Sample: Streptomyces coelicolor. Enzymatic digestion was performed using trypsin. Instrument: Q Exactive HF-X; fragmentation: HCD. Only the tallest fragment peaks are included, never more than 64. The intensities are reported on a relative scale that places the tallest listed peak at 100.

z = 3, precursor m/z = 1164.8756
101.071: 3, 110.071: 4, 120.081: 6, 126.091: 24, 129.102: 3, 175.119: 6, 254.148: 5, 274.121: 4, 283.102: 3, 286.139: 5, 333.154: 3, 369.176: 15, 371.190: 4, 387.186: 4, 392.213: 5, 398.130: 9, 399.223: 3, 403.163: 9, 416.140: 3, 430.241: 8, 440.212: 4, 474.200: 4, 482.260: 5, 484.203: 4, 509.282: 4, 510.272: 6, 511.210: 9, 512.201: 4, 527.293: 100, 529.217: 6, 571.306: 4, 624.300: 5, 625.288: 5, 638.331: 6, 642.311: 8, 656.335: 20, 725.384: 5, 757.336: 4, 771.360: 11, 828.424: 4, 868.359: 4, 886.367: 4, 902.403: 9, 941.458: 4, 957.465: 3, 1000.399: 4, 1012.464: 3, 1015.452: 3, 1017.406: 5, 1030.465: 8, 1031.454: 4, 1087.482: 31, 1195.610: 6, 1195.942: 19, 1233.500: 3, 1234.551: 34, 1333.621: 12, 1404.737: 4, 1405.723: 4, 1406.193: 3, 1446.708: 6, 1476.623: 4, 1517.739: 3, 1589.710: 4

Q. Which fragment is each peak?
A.
| m/z | ion |
|---|---|
| 527.293 | y5 |
| 1234.551 | y11 |
| 1087.482 | y10 |
| 126.091 | imm. K(ac)-NH3 |
| 656.335 | y6 |
| 369.176 | int(DK[Acetyl]T-H2O) |
| 1333.621 | y12 |
| 771.360 | y7 |
| 398.130 | b4-H2O |
| 511.210 | b5-H2O |
| 902.403 | y8 |
| 642.311 | b6 |
| 430.241 | y4 |
| 1030.465 | y9 |
| 510.272 | y5-NH3 |
| 1446.708 | y13 |
| 529.217 | b5 |
| 175.119 | y1 |
| 120.081 | imm. F |
| 638.331 | y6-H2O |
| 624.300 | b6-H2O |
| 286.139 | int(DK[Acetyl]) |
| 625.288 | b6-NH3 |
| 1017.406 | b9 |
| 509.282 | y5-H2O |
| 512.201 | b5-NH3 |
| 886.367 | b8 |
| 868.359 | b8-H2O |
| 1476.623 | b14 |
| 387.186 | int(DK[Acetyl]T) |
| 757.336 | b7 |
| 1000.399 | b9-NH3 |
| 1589.710 | b15 |
| 1517.739 | y14 |
| 399.223 | int(IDK[Acetyl]) |
| 333.154 | int(FGQ) |
| 283.102 | b3-H2O |
| 416.140 | b4 |
| 1233.500 | b11 |
| 1012.464 | y9-H2O |
| 101.071 | imm. Q |
| 1015.452 | b19-NH3++ |

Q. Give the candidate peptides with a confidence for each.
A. EGNDLIDEMSESGVIDK[Acetyl]TALVFGQMDEPPGTR, 99%

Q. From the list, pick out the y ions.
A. y1, y4, y5, y6, y7, y8, y9, y10, y11, y12, y13 and y14.